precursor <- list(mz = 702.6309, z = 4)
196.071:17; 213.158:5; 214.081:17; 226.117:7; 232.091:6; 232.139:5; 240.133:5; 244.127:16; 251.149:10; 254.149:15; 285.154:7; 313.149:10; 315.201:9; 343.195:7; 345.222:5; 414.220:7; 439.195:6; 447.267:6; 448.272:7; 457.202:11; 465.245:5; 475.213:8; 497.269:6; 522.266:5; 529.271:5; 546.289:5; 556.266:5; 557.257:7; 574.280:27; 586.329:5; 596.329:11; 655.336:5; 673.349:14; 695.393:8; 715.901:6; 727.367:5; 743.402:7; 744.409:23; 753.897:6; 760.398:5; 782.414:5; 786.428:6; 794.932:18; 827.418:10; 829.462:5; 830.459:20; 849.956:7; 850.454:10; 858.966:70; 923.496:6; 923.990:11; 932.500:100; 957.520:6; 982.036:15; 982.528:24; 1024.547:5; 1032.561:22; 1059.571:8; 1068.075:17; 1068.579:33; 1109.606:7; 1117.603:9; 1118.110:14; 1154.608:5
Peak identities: {"214.081": "b2-H2O+", "226.117": "internal VSG-H2O", "232.091": "b2+", "232.139": "y2+", "244.127": "internal VSG", "251.149": "internal HL", "313.149": "b3-H2O+", "343.195": "internal VSGV", "345.222": "y3+", "457.202": "b5-H2O+", "475.213": "b5+", "546.289": "a6+", "556.266": "b6-H2O+", "574.280": "b6+", "596.329": "y5+", "655.336": "b7-H2O+", "673.349": "b7+", "695.393": "y6+", "715.901": "y12++", "744.409": "y13++", "786.428": "y14-NH3++", "794.932": "y14++", "827.418": "b9-H2O+", "830.459": "y15++", "849.956": "y16-H2O++", "850.454": "y16-NH3++", "858.966": "y16++", "923.496": "y17-H2O++", "923.990": "y17-NH3++", "932.500": "y17++", "957.520": "y8+", "982.036": "y18++", "1032.561": "y19++", "1059.571": "y20-NH3++", "1068.075": "y20++", "1068.579": "y20++ M+1", "1117.603": "y21++", "1118.110": "y21++ M+1", "1154.608": "b23-H2O++"}
Ranked matches: {"[+57.0215]-SSVSGVVATVFGATGFLGRYVVNHLGR": "65%", "something else": "35%"}
Measured neutral mass: 2806.494 Da

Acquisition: The protease used was trypsin. How were the ions fragmented? By HCD.